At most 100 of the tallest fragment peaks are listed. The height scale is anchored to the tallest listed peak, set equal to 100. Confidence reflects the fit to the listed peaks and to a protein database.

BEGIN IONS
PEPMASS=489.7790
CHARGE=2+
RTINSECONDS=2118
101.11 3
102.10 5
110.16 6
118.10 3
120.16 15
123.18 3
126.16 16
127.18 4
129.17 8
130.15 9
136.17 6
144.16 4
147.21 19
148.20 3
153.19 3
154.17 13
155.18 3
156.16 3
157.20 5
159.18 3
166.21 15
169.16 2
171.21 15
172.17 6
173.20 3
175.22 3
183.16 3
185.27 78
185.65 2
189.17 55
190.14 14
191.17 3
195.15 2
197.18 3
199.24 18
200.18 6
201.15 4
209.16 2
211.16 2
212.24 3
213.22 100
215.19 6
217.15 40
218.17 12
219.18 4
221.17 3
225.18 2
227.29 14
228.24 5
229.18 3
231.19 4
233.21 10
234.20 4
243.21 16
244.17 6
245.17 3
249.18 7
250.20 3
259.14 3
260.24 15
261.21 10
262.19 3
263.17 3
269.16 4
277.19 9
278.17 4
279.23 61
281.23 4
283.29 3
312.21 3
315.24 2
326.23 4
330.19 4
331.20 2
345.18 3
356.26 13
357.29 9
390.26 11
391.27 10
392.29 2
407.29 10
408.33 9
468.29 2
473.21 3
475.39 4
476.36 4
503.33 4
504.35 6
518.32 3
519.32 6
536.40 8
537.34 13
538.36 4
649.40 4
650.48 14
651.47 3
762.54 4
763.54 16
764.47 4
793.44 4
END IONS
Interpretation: SELIEFIK
Chance of being right: 99%
Molecular formula: C46H75N9O14; Monoisotopic mass: 977.5433 Da; Mass error: +0.1 ppm; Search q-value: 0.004; Protein's organism: Apis mellifera
Interpreted peaks: 189.17 a2 | 217.15 b2 | 147.21 y1 | 199.24 b2-H2O | 243.21 y2-NH3 | 120.16 imm F | 260.24 y2 | 390.26 y3-NH3 | 407.29 y3 | 130.15 y1-NH3 | 536.40 y4 | 762.54 y6 | 330.19 b3 | 649.40 y5 | 518.32 y4-H2O | 312.21 b3-H2O

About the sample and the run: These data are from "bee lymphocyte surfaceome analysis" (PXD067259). Material from Apis mellifera was analysed. Conditions of this sample: material: hemocytes; extract: cell-surface tryptic shaving peptides. Digestion enzyme: trypsin. Precursors were fragmented using HCD; instrument: Orbitrap Exploris 240. Fragments were measured at unit resolution, so match them within 0.5 m/z.